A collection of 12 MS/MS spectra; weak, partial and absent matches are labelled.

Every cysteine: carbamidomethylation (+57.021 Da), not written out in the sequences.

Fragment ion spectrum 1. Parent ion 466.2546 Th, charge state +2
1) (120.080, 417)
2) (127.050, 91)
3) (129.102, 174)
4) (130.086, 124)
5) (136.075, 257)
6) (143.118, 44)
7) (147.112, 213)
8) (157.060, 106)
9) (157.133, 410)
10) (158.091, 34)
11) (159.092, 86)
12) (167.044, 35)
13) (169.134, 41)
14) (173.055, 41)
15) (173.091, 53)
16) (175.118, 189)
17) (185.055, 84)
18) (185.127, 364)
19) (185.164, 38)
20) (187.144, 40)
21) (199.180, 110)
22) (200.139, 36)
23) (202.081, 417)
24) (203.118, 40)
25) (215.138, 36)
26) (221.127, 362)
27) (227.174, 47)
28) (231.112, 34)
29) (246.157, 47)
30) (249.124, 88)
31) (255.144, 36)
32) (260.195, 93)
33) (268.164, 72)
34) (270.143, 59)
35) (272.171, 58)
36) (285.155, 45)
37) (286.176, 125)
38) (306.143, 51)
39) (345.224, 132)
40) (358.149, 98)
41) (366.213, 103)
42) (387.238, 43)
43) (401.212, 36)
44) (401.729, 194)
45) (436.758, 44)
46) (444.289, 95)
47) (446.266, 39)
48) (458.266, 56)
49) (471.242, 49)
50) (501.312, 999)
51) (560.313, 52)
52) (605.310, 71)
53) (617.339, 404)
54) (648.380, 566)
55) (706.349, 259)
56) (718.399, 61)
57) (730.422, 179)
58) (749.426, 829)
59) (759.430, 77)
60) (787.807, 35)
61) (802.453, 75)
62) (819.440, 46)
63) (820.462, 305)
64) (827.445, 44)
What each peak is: 147.112 y1+; 260.195 y2+; 560.313 y4+; 617.339 y5+; 730.422 y6+; 202.081 b2+; 129.102 y1-H2O+; 130.086 y1-NH3+; 827.445 y7-NH3+; 185.055 b2-NH3+; 159.092 Imm-W
Suggested sequence: SNIGNWIK
Assignment confidence: 90%
Calculated mass: 930.4923 Da | Precursor error: +2.5 ppm | Bonds covered: 5 of 7 | From protein: PH domain-containing protein (pkhm-2, A0A8S4QCL7)

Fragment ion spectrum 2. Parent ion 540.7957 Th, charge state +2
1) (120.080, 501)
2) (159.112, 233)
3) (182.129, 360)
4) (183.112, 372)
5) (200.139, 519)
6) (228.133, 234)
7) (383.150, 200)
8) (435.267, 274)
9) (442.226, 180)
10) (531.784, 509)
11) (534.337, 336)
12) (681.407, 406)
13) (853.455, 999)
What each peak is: 435.267 y3+; 534.337 y4+; 681.407 y5+; 853.455 y7+; 228.133 b2+; 383.150 b4-NH3+; 200.139 a2+; 531.784 parent-H2O++; 120.080 Imm-F
Suggested sequence: QVGDFVFLR
Assignment confidence: 95%
Calculated mass: 1079.5764 Da | Precursor error: +0.4 ppm | Bonds covered: 4 of 8 | From protein: Cadherin-4 (cdh-4, Q19319)

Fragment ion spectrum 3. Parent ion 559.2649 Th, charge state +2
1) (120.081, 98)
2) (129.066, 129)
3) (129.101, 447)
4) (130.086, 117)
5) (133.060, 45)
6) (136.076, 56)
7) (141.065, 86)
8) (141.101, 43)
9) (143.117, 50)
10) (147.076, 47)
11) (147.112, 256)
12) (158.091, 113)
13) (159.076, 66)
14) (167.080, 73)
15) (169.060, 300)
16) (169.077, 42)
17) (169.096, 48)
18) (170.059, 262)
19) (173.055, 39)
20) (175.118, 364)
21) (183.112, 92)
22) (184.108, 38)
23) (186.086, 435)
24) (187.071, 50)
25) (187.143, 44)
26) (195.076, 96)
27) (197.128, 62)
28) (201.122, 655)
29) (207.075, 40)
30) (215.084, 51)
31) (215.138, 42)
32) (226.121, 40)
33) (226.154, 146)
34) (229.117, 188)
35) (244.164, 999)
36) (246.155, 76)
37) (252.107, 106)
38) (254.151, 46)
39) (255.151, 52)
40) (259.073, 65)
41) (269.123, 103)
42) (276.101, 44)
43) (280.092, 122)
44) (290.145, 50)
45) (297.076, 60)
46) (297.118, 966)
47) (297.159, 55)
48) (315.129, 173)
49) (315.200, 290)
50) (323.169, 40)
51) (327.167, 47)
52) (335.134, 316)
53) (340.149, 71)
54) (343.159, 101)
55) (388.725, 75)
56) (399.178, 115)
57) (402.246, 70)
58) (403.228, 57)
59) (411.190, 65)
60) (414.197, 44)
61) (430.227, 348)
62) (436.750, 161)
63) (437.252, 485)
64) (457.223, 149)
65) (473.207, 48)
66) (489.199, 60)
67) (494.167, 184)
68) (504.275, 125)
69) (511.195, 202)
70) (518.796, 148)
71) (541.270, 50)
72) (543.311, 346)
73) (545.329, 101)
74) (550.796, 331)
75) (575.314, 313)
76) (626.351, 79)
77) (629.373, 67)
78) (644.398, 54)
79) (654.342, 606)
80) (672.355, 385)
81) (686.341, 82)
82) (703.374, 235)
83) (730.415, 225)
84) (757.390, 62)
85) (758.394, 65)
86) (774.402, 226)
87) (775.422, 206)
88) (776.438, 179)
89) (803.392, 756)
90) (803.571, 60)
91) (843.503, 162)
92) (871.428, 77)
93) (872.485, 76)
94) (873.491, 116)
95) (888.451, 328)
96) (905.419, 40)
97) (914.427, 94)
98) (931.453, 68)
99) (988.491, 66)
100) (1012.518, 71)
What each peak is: -
Suggested sequence: unassigned

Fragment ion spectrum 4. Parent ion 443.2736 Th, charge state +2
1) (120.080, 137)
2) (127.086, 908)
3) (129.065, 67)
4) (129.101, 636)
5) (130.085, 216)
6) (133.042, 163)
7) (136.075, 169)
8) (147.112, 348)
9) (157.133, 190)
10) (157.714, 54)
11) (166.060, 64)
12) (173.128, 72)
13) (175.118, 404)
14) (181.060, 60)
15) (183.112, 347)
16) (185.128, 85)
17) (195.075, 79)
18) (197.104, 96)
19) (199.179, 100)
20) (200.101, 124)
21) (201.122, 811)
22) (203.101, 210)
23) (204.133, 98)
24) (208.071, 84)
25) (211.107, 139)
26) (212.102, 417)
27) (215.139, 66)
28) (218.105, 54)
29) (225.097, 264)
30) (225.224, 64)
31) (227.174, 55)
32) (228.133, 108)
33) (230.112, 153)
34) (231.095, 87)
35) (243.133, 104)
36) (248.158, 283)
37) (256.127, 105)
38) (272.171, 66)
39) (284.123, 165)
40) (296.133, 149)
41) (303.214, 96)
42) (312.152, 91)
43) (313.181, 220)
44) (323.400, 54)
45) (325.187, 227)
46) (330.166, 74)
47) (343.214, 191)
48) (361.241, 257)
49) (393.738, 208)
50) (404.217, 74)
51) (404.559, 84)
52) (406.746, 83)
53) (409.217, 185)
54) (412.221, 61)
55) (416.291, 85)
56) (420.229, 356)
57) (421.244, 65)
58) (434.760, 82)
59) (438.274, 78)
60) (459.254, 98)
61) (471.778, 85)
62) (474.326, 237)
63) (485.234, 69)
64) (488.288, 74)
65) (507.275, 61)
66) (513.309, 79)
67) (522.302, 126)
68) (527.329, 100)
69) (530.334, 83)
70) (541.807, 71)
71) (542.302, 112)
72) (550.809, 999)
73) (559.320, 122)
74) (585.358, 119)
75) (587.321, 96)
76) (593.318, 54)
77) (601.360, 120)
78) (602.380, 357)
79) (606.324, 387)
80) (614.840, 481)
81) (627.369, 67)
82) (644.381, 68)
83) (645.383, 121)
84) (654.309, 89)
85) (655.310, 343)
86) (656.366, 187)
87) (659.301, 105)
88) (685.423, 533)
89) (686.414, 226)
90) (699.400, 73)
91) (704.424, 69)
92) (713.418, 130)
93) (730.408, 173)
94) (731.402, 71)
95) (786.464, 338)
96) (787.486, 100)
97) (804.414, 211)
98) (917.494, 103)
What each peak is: 147.112 y1+; 248.158 y2+; 361.241 y3+; 474.326 y4+; 412.221 b4+; 129.101 y1-H2O+; 130.085 y1-NH3+; 313.181 a3+; 434.760 parent-NH3++
Suggested sequence: KPDALITK
Assignment confidence: 35%

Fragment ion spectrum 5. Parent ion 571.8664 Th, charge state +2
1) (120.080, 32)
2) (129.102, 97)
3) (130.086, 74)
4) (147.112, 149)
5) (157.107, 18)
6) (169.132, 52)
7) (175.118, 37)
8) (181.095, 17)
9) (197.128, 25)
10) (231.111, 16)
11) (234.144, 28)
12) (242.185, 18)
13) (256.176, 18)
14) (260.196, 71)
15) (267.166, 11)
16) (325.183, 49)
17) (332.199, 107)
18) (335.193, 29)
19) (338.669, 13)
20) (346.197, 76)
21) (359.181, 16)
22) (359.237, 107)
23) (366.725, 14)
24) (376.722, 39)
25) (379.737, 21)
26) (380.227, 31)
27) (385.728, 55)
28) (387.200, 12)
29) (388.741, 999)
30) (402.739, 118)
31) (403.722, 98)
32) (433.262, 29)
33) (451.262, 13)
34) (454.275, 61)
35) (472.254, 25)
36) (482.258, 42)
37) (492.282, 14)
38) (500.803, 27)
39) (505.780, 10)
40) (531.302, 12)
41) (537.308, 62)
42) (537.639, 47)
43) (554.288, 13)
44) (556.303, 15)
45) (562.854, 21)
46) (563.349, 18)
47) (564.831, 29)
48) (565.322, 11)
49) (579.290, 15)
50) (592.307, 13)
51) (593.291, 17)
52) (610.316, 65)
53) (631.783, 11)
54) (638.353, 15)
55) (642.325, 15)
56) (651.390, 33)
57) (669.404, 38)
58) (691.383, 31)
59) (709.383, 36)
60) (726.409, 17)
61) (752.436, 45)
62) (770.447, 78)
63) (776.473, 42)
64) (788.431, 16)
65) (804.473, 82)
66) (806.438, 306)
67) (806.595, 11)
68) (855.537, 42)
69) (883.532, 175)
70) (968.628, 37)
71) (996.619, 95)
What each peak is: -
Suggested sequence: no reliable match

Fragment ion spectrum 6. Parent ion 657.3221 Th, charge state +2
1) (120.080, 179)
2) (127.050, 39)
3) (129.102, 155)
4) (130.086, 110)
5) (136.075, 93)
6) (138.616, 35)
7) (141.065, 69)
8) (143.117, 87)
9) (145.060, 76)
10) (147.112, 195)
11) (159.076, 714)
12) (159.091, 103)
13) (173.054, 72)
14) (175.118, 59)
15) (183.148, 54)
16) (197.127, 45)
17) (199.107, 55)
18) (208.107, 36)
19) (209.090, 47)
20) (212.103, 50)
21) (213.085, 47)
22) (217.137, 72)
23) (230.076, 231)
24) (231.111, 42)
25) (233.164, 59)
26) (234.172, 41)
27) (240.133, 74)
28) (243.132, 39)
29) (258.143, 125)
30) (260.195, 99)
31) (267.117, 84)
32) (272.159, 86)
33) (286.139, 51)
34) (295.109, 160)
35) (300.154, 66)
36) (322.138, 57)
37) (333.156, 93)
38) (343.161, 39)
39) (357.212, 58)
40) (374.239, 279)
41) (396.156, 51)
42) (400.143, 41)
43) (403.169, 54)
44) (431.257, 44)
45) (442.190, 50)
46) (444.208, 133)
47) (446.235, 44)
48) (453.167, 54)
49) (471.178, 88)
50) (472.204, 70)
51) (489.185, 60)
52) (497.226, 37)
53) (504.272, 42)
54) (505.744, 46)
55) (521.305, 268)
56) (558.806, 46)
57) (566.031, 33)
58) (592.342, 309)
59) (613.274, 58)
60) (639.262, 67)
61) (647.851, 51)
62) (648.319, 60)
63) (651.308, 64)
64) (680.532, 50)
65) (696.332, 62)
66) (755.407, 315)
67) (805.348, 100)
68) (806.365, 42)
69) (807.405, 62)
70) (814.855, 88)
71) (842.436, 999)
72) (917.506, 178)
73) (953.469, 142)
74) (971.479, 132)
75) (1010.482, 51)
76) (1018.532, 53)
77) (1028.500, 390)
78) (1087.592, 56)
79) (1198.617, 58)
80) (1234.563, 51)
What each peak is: -
Suggested sequence: unidentified

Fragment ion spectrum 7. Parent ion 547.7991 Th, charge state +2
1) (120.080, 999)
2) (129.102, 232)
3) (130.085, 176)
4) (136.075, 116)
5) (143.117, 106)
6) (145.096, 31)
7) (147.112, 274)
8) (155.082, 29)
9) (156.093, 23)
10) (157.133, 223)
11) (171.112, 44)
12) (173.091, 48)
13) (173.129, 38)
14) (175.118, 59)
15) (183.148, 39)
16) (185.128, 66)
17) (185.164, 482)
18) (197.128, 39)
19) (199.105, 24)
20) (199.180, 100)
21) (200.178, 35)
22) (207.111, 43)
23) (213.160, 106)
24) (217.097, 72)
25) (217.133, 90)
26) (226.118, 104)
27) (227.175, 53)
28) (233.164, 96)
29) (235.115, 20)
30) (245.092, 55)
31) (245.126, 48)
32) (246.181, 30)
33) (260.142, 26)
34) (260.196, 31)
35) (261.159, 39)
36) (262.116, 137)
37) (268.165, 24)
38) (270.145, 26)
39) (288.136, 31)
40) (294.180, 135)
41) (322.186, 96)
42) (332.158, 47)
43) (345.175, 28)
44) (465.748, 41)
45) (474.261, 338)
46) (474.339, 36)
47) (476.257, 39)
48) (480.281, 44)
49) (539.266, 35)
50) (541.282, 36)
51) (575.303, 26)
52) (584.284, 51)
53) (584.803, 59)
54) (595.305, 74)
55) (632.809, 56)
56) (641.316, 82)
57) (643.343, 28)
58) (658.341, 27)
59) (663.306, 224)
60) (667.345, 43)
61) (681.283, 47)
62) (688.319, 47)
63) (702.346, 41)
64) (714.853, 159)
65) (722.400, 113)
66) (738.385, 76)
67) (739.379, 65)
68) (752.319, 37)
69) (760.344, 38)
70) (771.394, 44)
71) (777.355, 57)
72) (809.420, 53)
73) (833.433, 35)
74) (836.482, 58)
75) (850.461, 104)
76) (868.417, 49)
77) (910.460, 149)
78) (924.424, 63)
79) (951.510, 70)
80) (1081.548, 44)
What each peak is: 147.112 y1+; 260.196 y2+; 667.345 y5+; 738.385 y6+; 809.420 y7+; 910.460 y8+; 185.128 b2+; 129.102 y1-H2O+; 130.085 y1-NH3+; 268.165 b3-H2O+; 541.282 b6-H2O+; 157.133 a2+; 120.080 Imm-F
Suggested sequence: AITAAMEFIK
Assignment confidence: 90%
Calculated mass: 1093.5842 Da | Precursor error: -0.5 ppm | Bonds covered: 6 of 9 | From protein: Inositol hexakisphosphate and diphosphoinositol-pentakisphosphate kinase (F46F11.1, P91309)

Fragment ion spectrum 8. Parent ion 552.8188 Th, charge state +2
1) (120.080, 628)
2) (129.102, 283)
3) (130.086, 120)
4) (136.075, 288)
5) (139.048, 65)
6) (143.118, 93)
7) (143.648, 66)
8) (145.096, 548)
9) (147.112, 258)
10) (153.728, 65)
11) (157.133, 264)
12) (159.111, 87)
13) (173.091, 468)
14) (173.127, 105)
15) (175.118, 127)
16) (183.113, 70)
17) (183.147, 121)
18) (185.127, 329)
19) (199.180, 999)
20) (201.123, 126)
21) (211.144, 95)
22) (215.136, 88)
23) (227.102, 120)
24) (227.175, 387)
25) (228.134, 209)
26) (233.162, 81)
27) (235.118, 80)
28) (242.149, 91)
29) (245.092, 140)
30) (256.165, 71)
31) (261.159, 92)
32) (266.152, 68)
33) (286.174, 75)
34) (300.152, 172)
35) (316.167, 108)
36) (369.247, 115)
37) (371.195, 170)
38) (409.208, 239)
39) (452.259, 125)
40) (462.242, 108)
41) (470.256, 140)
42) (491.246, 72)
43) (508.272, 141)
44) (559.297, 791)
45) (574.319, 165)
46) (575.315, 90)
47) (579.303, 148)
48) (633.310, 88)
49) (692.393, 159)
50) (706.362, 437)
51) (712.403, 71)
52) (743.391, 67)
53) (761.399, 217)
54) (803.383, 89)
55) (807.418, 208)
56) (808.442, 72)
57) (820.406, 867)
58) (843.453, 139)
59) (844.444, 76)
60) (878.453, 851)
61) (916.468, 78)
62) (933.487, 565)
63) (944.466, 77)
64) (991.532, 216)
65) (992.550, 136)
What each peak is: 147.112 y1+; 261.159 y2+; 807.418 y6+; 878.453 y7+; 991.532 y8+; 227.175 b2+; 129.102 y1-H2O+; 130.086 y1-NH3+; 633.310 y5-H2O+; 199.180 a2+
Suggested sequence: LLARM(+15.99)RSNK
Assignment confidence: 60%

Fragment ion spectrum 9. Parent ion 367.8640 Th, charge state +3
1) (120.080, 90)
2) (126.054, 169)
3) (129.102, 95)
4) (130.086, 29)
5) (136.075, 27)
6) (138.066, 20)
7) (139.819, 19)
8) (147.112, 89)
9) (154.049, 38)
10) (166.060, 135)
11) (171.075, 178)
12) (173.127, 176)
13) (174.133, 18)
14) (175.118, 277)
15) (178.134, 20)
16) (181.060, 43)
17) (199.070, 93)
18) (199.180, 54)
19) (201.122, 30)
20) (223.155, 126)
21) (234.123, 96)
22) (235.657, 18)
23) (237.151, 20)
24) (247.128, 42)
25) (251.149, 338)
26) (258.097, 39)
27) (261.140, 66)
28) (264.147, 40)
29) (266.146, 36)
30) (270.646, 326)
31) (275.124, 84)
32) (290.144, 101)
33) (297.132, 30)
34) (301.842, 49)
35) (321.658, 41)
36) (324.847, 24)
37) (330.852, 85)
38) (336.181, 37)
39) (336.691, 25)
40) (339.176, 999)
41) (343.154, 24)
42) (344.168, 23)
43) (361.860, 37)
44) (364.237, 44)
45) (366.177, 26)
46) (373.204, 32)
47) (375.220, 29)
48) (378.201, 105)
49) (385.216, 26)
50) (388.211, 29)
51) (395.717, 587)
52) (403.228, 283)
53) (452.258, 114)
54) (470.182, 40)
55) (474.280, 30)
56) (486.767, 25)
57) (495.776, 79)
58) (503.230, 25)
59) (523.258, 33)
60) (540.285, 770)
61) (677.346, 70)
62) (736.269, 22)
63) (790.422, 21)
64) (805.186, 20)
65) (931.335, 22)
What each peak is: -
Suggested sequence: no confident match

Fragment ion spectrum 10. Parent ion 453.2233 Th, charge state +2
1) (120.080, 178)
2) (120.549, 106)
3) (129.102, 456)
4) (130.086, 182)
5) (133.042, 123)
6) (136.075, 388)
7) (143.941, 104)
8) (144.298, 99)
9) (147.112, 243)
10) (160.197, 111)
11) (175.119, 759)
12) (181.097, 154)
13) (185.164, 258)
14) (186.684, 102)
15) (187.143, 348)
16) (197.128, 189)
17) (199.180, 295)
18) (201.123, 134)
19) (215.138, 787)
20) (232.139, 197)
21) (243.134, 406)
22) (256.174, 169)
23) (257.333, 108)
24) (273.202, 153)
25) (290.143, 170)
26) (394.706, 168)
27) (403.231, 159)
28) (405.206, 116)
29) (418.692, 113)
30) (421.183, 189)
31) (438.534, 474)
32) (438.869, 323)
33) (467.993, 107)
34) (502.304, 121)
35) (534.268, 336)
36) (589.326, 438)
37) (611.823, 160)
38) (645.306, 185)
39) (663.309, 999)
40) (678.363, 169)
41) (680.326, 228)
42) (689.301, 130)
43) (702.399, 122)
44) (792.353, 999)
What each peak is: 175.119 y1+; 290.143 y2+; 421.183 y3+; 534.268 y4+; 663.309 y5+; 792.353 y6+; 243.134 b2+; 645.306 y5-H2O+; 215.138 a2+
Suggested sequence: IEELMDR
Assignment confidence: 95%
Calculated mass: 904.4324 Da | Precursor error: -0.4 ppm | Bonds covered: 6 of 6 | From protein: RNA-directed RNA polymerase (rrf-1, G5ECM1)

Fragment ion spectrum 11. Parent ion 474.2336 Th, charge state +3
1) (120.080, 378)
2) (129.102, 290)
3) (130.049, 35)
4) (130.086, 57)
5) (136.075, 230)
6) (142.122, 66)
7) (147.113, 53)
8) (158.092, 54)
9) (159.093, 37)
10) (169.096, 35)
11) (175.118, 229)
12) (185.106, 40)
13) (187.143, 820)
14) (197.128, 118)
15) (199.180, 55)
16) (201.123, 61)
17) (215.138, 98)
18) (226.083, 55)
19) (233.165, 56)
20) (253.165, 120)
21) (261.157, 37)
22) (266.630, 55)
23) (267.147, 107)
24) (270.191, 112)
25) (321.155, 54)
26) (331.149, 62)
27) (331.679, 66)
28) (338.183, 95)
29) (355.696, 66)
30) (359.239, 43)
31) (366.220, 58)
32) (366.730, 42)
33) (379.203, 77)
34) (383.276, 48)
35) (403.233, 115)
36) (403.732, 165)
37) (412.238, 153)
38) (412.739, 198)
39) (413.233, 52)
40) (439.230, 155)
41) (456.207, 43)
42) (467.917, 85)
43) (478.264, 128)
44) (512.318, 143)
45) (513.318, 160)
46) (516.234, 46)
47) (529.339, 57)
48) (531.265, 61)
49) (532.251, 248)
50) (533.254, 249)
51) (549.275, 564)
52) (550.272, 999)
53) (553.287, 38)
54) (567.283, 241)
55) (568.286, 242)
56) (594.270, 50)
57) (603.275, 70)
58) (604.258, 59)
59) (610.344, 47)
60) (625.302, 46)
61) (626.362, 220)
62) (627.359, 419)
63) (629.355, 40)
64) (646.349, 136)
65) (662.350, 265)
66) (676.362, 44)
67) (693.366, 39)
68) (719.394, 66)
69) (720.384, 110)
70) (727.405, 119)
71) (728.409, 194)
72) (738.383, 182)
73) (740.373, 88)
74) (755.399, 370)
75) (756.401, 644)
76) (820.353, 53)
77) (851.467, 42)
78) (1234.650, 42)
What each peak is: -
Suggested sequence: unidentified

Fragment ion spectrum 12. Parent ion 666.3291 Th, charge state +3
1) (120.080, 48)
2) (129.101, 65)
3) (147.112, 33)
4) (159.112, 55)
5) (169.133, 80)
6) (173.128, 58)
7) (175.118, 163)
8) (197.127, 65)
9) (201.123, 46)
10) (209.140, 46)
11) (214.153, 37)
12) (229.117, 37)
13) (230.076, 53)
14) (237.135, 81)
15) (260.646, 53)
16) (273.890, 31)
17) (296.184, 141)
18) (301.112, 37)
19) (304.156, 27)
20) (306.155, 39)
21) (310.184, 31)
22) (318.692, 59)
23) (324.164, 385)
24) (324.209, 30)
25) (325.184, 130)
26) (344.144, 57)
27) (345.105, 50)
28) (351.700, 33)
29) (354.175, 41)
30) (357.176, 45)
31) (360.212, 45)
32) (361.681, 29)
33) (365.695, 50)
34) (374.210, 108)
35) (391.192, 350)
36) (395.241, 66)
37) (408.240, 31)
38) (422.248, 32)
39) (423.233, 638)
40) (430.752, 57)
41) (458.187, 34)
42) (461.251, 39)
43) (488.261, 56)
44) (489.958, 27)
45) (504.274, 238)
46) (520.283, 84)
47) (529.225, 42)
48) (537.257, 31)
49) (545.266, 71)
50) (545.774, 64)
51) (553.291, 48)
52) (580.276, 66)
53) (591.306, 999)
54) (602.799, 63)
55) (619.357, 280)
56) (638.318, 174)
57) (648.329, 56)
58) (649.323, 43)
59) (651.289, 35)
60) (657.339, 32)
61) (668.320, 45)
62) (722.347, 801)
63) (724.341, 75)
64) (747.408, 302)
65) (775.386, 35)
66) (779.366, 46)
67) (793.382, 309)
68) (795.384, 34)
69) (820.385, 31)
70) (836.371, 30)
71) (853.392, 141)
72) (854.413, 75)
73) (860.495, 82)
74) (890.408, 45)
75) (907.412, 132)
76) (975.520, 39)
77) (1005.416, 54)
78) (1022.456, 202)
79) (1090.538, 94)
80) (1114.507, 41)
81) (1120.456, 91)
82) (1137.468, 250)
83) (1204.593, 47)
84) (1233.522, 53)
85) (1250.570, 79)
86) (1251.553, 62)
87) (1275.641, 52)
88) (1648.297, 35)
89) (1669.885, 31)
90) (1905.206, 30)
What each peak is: 175.118 y1+; 304.156 y2+; 391.192 y3+; 504.274 y4+; 591.306 y5+; 722.347 y6+; 361.681 y6++; 793.382 y7+; 907.412 y8+; 1022.456 y9+; 1137.468 y10+; 1250.570 y11+; 324.164 b3+; 423.233 b4+; 520.283 b5+; 260.646 b5++; 619.357 b6+; 310.184 b6++; 747.408 b7+; 374.210 b7++; 860.495 b8+; 430.752 b8++; 975.520 b9+; 488.261 b9++; 1090.538 b10+; 545.774 b10++; 1204.593 b11+; 602.799 b11++; 1275.641 b12+; 638.318 b12++; 775.386 y7-H2O+; 890.408 y8-NH3+; 1005.416 y9-NH3+; 1120.456 y10-NH3+; 1233.522 y11-NH3+; 779.366 y14-NH3++; 306.155 b3-H2O+; 365.695 b7-NH3++; 537.257 b10-NH3++; 795.384 b15-NH3++; 159.112 a2+; 395.241 a4+; 169.133 VP-CO internal; 173.128 SI-CO internal; 197.127 VP internal; 201.123 SI internal; 209.140 VH-CO internal; 229.117 LD internal; 230.076 DN internal; 237.135 VH internal; 301.112 DNA internal; 325.184 PVQ internal; 344.144 LDD internal; 345.105 DDN internal; 357.176 QLD internal; 458.187 LDDN internal; 553.291 PVQLD internal; 668.320 PVQLDD internal
Suggested sequence: SVHVPVQLDDNAMSISER
Assignment confidence: 99%
Calculated mass: 1995.9684 Da | Precursor error: -1.5 ppm | Bonds covered: 15 of 17 | From protein: ATP-citrate synthase (acly-2, P90731)

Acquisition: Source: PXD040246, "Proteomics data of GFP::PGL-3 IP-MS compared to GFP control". Organism(s): Caenorhabditis elegans. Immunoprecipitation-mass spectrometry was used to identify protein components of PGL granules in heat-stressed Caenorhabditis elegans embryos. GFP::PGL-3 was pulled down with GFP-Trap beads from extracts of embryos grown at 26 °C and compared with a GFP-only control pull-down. Recorded for this sample: material: embryos; treatment: heat stress (26 °C); extract: GFP-Trap immunoprecipitation. The peptides come from proteins digested with trypsin. For these measurements the instrument was Orbitrap Exploris 480 and fragmentation was done by HCD.